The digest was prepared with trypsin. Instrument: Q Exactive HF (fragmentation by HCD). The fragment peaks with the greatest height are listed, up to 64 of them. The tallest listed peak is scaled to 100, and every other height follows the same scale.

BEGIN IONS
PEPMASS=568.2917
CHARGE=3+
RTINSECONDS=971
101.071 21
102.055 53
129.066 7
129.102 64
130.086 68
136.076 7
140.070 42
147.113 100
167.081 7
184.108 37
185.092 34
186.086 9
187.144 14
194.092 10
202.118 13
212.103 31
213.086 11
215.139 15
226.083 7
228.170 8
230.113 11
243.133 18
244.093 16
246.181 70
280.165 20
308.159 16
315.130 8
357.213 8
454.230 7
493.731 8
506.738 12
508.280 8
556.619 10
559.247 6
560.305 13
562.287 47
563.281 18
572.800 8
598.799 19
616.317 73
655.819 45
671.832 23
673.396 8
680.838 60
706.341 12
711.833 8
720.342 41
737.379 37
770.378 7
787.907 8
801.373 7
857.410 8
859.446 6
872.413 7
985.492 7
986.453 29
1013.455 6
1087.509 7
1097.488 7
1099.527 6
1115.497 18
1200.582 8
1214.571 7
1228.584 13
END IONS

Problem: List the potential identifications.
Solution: QTLESERGELANEVK, probability 99%

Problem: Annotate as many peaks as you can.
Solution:
| m/z | ion |
|---|---|
| 101.07 | a(1)+ |
| 102.06 | immonium E |
| 129.10 | y(1)-H2O+ |
| 130.09 | y(1)-NH3+ |
| 147.11 | y(1)+ |
| 186.09 | int AN |
| 187.14 | int TL-CO |
| 202.12 | a(2)+ |
| 212.10 | b(2)-H2O+ |
| 213.09 | b(2)-NH3+ |
| 215.14 | int TL |
| 226.08 | int NE-H2O |
| 228.17 | y(2)-H2O+ |
| 230.11 | b(2)+ |
| 243.13 | int LE |
| 244.09 | int NE |
| 246.18 | y(2)+ |
| 315.13 | int ANE |
| 357.21 | y(3)-H2O+ |
| 454.23 | b(4)-H2O+ |
| 506.74 | b(9)-H2O++ |
| 508.28 | y(9)++ |
| 560.31 | y(5)+ |
| 562.29 | p-H2O+++ |
| 563.28 | b(10)-H2O++ |
| 572.80 | y(10)++ |
| 598.80 | b(11)-H2O++ |
| 616.32 | y(11)++ |
| 655.82 | b(12)-H2O++ |
| 671.83 | y(12)-H2O++ |
| 680.84 | y(12)++ |
| 720.34 | b(13)-H2O++ |
| 737.38 | y(13)++ |
| 787.91 | y(14)++ |
| 859.45 | y(8)+ |
| 1013.46 | b(9)-NH3+ |

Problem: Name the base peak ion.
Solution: m/z 147.113 is y(1)+: the last residue (K), charge 1+.